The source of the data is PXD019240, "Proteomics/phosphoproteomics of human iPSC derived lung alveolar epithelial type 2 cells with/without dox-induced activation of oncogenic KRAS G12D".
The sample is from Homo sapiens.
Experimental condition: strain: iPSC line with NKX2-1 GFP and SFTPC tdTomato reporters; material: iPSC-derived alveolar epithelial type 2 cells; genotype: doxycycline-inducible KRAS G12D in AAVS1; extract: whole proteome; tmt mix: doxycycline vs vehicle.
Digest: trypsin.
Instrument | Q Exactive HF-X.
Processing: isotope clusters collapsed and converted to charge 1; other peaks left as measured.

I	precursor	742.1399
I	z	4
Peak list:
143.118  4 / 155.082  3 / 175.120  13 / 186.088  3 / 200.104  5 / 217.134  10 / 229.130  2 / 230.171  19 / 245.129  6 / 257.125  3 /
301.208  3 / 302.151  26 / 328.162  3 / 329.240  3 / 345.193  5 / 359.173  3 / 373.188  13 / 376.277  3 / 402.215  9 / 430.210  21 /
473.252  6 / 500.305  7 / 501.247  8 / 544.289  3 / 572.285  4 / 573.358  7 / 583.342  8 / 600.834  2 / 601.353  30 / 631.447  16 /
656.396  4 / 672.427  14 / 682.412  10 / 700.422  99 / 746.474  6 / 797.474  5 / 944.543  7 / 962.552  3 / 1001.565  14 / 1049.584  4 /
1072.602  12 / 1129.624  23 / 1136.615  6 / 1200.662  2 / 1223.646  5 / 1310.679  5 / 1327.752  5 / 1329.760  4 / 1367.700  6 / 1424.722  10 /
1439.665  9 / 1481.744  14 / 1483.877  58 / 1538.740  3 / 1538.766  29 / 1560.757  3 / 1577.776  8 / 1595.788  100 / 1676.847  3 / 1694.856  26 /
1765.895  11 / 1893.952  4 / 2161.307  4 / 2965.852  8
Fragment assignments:
ion	m/z
y1	175.120
internal GAG	186.088
internal AGA	200.104
internal PF-CO	217.134
whole tag	230.171
internal PF	245.129
internal GAGA	257.125
internal PFG	302.151
b1	329.240
internal PFGA	373.188
internal PFGAG	430.210
b3	500.305
internal PFGAGA	501.247
a4	573.358
b4-H2O	583.342
b4	601.353
y3	631.447
a5	672.427
b5-H2O	682.412
b5	700.422
y4	746.474
b6	797.474
b7	944.543
y6	962.552
b8	1001.565
y7	1049.584
b9	1072.602
b10	1129.624
y8	1136.615
b11	1200.662
y9	1223.646
y10	1310.679
y11	1367.700
y12	1424.722
y13	1481.744
y14	1538.766
y15-H2O	1577.776
y15	1595.788
y16-H2O	1676.847
y16	1694.856
y17	1765.895
y19	1893.952
Leading candidate: [+229.1629]-VGNTVPFGAGAAVGGGGGSSSSSEDVK[+229.1629]R
Confidence in the match: very high
Runners-up: none
Formula: C119[13C]8H207N35[15N]2O44
Mass error: -0.1 ppm
Intensity explained: 81%
Bonds covered: 24 of 27
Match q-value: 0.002
Species: Homo sapiens
Neutral mass: 2964.530 Da
Residues whose order the peaks leave open: G2-N3, S23-E24, V26-K27